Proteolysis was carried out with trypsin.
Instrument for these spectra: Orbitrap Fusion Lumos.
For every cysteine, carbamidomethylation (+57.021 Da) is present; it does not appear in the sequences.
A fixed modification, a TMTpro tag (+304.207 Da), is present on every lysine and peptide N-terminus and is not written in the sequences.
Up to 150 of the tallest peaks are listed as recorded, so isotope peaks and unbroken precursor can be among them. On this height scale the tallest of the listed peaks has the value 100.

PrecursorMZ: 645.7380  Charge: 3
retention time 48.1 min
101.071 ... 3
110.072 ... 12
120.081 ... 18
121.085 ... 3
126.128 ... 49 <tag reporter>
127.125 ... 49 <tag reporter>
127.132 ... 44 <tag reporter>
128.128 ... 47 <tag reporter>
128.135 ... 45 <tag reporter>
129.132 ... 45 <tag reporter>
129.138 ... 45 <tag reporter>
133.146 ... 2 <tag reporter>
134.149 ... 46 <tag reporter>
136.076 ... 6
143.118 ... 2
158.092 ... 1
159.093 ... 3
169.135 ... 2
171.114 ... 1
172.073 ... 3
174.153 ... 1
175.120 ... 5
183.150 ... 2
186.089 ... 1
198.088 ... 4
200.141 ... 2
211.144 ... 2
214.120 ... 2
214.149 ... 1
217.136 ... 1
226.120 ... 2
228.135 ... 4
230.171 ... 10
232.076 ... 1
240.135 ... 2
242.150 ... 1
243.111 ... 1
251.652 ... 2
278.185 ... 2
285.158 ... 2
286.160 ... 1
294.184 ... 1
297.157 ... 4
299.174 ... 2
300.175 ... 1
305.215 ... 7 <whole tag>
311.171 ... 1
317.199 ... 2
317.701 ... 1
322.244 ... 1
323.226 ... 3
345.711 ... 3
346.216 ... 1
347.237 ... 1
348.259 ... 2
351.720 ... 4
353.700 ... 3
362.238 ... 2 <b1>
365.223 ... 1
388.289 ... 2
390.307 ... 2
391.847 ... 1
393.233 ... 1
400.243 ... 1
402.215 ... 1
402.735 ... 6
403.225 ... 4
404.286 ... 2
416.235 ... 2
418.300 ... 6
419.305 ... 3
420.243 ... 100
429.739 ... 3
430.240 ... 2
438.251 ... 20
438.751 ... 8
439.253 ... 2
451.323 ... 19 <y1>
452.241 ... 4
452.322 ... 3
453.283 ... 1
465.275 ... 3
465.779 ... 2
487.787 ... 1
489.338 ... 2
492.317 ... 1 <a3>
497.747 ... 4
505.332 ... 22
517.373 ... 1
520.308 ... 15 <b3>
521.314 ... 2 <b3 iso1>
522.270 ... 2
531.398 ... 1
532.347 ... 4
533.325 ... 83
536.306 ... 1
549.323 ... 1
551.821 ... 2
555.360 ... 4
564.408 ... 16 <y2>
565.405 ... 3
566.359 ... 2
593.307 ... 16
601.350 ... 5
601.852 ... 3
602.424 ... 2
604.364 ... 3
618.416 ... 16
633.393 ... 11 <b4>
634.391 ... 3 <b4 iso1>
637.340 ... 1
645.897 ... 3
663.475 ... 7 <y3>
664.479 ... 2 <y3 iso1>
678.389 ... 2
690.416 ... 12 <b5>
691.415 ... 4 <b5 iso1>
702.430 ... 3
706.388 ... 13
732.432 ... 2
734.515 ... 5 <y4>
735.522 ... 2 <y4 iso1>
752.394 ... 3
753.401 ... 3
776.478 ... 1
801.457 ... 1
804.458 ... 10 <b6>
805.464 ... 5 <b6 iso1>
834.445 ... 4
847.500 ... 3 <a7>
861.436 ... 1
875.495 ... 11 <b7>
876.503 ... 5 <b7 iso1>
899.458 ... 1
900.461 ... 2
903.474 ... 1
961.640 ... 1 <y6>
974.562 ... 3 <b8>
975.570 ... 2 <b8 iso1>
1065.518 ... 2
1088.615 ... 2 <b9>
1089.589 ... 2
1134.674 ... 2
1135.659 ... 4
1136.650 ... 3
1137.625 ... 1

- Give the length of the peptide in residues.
  It contains 14 residues.

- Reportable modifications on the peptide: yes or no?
  No, there is none to report.

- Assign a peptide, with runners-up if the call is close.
  GSALGNAVNLAVLK (secure, 99%)

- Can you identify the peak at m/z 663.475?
  The identity of the m/z 663.475 peak is y3: the last 3 residues (VLK), charge 1+.